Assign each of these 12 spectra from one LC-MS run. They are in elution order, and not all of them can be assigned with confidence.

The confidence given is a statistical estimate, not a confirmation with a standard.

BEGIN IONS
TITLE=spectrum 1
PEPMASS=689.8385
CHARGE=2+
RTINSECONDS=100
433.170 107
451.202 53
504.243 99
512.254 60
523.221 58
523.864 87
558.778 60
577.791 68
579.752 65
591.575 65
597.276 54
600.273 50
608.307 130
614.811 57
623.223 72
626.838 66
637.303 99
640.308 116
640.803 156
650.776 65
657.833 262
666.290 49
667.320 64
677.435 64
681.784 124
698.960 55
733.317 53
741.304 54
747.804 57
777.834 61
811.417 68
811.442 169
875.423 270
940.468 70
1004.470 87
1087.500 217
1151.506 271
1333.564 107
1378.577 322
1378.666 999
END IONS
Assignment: VKM[Oxidation]EPVVEEM[Oxidation]R
Conf.: high
Also possible: -
Modifications: oxidation on M3 and oxidation on M10; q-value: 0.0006
Marked peaks: 1378.666 [p]; 1151.506 [y9]; 875.423 [y7]; 1087.500 [y9-CH4SO]; 608.307 [y10-CH4SO++]; 640.308 [y10++]; 504.243 [b4]; 1004.470 [y8]; 940.468 [y8-CH4SO]; 451.202 [y3]

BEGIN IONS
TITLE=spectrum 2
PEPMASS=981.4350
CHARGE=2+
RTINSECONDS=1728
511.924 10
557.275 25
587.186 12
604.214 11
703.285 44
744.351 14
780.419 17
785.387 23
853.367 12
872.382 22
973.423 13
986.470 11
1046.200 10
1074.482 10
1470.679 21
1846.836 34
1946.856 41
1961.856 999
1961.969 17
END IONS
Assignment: DTGSDQVSVC[Carbamidomethyl]QVEGSTHR
Conf.: fairly high
Also possible: -
Modifications: carbamidomethylation on C10; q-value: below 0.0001
Marked peaks: 1961.856 [p]; 703.285 [b7]; 1846.836 [y17]; 557.275 [y5]; 785.387 [y7]; 587.186 [b6-NH3]; 604.214 [b6]

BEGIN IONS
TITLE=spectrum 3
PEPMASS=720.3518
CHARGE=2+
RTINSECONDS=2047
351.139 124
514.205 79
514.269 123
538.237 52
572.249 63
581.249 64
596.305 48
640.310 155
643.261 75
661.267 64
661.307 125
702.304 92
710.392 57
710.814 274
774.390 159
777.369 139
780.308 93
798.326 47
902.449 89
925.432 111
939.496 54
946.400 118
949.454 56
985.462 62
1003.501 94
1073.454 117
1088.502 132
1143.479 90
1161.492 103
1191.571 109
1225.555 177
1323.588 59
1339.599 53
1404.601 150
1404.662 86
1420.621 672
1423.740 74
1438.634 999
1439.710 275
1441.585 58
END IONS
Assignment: TFSTTQLM[Oxidation]GNAPR
Conf.: fairly high
Also possible: -
Modifications: oxidation on M8; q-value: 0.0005
Marked peaks: 774.390 [y7]; 661.307 [y6]; 514.269 [y5]; 1191.571 [y11]; 1003.501 [y9]; 902.449 [y8]; 710.392 [y7-CH4SO]; 939.496 [y9-CH4SO]; 596.305 [y11++]

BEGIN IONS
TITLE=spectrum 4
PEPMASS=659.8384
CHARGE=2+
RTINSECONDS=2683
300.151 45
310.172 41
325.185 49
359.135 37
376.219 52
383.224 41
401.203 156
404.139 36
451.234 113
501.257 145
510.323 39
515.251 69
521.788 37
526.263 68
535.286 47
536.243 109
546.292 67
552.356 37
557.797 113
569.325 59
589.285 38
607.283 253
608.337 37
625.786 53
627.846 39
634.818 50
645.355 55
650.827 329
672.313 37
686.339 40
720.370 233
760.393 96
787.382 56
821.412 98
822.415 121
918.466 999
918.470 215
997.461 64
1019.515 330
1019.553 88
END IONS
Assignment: DALTPTLAC[Carbamidomethyl]AASK
Conf.: high
Also possible: -
Modifications: carbamidomethylation on C9; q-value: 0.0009
Marked peaks: 1019.515 [y10]; 650.827 [p-H2O++]; 607.283 [y6]; 720.370 [y7]; 918.470 [y9]; 401.203 [b4]; 501.257 [y10-H2O++]; 557.797 [y11-H2O++]; 536.243 [y5]; 821.412 [y8]; 376.219 [y4]; 300.151 [b3]; 383.224 [ALTP internal]

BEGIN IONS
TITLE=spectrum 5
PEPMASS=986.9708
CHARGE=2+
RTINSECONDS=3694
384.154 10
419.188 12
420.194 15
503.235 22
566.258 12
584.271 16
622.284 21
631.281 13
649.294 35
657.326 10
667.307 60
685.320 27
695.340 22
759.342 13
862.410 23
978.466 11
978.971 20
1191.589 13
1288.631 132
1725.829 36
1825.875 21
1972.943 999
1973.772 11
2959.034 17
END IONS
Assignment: FTSFTTPGVIYHC[Carbamidomethyl]DLSK
Conf.: fairly high
Also possible: -
Modifications: carbamidomethylation on C13; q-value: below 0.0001
Marked peaks: 1972.943 [p]; 1288.631 [y11]; 667.307 [b6-H2O]; 685.320 [b6]; 695.340 [y12++]; 1825.875 [y16]; 622.284 [y5]; 978.971 [p-NH3++ isotope]; 584.271 [b5]; 1191.589 [y10]; 759.342 [y6]; 566.258 [b5-H2O]; 978.466 [p-NH3++]; 657.326 [a6]

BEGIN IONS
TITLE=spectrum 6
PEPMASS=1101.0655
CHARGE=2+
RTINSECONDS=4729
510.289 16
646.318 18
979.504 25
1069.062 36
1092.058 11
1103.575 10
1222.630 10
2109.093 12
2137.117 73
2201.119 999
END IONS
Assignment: M[Oxidation]VGGTLAPHVPWQAMVYLSK
Conf.: low
Also possible: -
Marked peaks: 2201.119 [p]; 1069.062 [p-CH4SO++]; 979.504 [b10]; 646.318 [b7]; 510.289 [y4]; 1092.058 [p-H2O++]; 1222.630 [y10]

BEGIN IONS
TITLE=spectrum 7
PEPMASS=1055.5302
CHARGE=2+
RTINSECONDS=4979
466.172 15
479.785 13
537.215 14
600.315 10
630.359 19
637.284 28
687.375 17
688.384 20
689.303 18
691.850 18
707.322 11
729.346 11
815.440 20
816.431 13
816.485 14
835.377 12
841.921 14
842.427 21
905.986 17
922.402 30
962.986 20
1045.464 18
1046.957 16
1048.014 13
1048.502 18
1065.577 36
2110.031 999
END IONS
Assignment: ADIEGLEMWHLAGGDLNIR
Conf.: fairly high
Also possible: -
Modifications: none; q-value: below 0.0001
Marked peaks: 2110.031 [p]; 1065.577 [y10]; 815.440 [y8]; 630.359 [y5]; 691.850 [y12++]; 1045.464 [b9]; 687.375 [y6]

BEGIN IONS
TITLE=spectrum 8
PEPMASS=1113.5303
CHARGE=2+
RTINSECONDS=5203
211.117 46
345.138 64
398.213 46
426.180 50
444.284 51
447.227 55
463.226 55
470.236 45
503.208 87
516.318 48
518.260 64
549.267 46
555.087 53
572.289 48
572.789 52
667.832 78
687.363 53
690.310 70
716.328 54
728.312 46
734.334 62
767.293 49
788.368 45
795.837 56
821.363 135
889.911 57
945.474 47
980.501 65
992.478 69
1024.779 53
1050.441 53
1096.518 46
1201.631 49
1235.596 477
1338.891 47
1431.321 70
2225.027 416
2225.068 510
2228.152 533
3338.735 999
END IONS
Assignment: EFLGATDSAVPC[Carbamidomethyl]AM[Oxidation]MLELVR
Conf.: low
Also possible: EFLGATDSAVPC[Carbamidomethyl]AMM[Oxidation]LELVR (low)
Marked peaks, assuming the first: 1235.596 [y10]; 821.363 [b8]; 667.832 [y11++]; 518.260 [b5]; 734.334 [b7]; 447.227 [b4]; 716.328 [b7-H2O]; 516.318 [y4]

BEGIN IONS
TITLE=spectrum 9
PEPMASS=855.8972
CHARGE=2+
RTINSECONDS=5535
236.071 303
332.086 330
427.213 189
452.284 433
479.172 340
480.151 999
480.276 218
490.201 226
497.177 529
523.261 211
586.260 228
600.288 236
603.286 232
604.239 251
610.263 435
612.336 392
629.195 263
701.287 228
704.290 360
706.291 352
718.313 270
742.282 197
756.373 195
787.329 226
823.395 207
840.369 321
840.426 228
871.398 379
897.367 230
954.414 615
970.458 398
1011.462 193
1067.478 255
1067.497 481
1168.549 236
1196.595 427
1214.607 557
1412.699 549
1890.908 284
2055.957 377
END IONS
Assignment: GLLNVDNNFNIFNGC[Carbamidomethyl]
Conf.: fairly high
Also possible: -
Modifications: carbamidomethylation on C15; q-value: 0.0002
Marked peaks: 480.151 [y4-NH3]; 1214.607 [b11]; 497.177 [y4]; 610.263 [y5]; 1196.595 [b11-H2O]; 970.458 [b9-NH3]; 612.336 [b6]; 479.172 [y4-H2O]; 236.071 [y2]; 840.426 [b8]; 490.201 [NNFN internal]; 480.276 [b5-NH3]; 823.395 [b8-NH3]

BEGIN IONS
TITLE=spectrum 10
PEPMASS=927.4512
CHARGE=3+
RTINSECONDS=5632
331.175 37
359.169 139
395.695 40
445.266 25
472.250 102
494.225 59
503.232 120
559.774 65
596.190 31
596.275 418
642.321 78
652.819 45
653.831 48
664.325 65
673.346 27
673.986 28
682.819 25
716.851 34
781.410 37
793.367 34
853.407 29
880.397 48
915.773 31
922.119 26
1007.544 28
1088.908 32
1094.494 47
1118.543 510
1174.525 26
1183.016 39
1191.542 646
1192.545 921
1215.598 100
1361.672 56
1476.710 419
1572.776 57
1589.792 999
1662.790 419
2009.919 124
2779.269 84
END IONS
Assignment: RAEDGIFTDIPFNIPDVSEM[Oxidation]GVWR
Conf.: fairly high
Also possible: -
Modifications: oxidation on M20; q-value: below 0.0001
Marked peaks: 1589.792 [b14]; 1192.545 [y10 isotope]; 1191.542 [y10]; 1118.543 [b10]; 1476.710 [b13]; 1662.790 [y14]; 596.275 [y10++]; 359.169 [PFN internal]; 503.232 [b9++]; 1215.598 [b11]; 642.321 [b6]; 559.774 [b10++]; 664.325 [y5]; 494.225 [b9-H2O++]; 1572.776 [b14-NH3]; 880.397 [y7]; 1094.494 [y9]; 652.819 [y11++]; 793.367 [y6]; 1174.525 [y10-NH3]

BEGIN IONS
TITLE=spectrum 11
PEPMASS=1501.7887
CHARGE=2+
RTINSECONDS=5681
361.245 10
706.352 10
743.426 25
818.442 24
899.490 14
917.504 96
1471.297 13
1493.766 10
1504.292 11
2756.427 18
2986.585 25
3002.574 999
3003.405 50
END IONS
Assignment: VFSLNSGLVPVTDTINVEIM[Oxidation]NPDGITLK
Conf.: low
Also possible: -
Marked peaks: 3002.574 [p]; 917.504 [b9]; 743.426 [y7]; 818.442 [b8]; 2756.427 [y26]; 899.490 [b9-H2O]; 361.245 [y3]

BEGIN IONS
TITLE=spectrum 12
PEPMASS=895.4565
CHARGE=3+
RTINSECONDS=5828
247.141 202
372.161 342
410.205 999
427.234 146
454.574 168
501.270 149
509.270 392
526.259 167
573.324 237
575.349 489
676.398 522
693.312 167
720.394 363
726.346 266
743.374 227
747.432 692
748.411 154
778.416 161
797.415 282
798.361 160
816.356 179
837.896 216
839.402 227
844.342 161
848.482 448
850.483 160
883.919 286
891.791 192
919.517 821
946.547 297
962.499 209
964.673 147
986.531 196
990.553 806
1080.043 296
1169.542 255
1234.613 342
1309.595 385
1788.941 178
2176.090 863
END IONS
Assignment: VFYVPATGGAAEAMETVAATATSTVLR
Conf.: fairly high
Also possible: -
Modifications: none; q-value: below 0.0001
Marked peaks: 410.205 [b3]; 2176.090 [y23]; 919.517 [y9]; 990.553 [y10]; 747.432 [y7]; 676.398 [y6]; 575.349 [y5]; 848.482 [y8]; 509.270 [b4]; 1234.613 [b13]; 1080.043 [y23-NH3++]; 247.141 [b2]; 778.416 [b7]

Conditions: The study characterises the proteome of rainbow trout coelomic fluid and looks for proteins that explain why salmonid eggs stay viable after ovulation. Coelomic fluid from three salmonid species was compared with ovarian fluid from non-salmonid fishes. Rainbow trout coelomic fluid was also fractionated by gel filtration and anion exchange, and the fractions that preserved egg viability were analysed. Proteins were proteolysed with trypsin. The data come from timsTOF Pro.